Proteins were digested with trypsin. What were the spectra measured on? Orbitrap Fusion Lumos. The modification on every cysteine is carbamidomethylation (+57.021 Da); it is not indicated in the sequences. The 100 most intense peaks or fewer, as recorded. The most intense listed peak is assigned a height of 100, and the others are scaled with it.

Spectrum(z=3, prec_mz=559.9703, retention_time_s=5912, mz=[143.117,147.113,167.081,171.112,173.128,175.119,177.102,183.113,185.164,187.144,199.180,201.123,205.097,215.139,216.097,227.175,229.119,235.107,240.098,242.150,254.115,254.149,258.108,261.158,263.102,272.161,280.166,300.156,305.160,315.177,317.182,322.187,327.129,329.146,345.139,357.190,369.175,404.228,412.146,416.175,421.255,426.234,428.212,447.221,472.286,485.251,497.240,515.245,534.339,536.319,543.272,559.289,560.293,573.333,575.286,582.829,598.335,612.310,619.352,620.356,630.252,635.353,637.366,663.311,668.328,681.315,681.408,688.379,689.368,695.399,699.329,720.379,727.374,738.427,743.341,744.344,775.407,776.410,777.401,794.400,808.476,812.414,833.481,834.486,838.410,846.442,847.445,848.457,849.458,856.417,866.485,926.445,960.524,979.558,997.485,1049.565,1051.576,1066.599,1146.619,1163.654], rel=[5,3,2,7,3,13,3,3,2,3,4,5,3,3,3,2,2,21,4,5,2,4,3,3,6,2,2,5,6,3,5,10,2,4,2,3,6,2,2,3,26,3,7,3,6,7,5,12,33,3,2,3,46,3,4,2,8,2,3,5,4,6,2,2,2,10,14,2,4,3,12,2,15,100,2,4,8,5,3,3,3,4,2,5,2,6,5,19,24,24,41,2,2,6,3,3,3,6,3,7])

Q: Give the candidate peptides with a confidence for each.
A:
#1 VAEQSPSLQGFLVFR (99%)

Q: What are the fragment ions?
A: 175.119 = y1 +R | 322.187 = y2 +F | 421.255 = y3 +V | 534.339 = y4 +L | 681.408 = y5 +F | 738.427 = y6 +G | 866.485 = y7 +Q | 1066.599 = y9 +SL | 1163.654 = y10 +P | 171.112 = b2 +VA | 300.156 = b3 +E | 428.212 = b4 +Q | 515.245 = b5 +S | 699.329 = b7 +PS | 812.414 = b8 +L | 997.485 = b10 +QG | 305.160 = y2-NH3 | 404.228 = y3-NH3 | 849.458 = y7-NH3 | 1049.565 = y9-NH3 | 1146.619 = y10-NH3 | 497.240 = b5-H2O | 681.315 = b7-H2O | 794.400 = b8-H2O | 143.117 = a2 | 272.161 = a3 | 173.128 = SL-CO internal | 177.102 = GF-CO internal | 183.113 = SL-H2O internal | 201.123 = SL internal | 205.097 = GF internal | 216.097 = QS internal | 240.098 = EQ-H2O internal | 242.150 = LQ internal | 258.108 = EQ internal | 261.158 = FL internal | 327.129 = EQS-H2O internal | 329.146 = AEQ internal | 345.139 = EQS internal | 416.175 = AEQS internal | 426.234 = PSLQ internal
Likely interfering peptide: HFSEELVTLFPSIR (3+, m/z 558.97): 472.286 = y4 | 619.352 = y5 | 630.252 = b5 | 833.481 = y7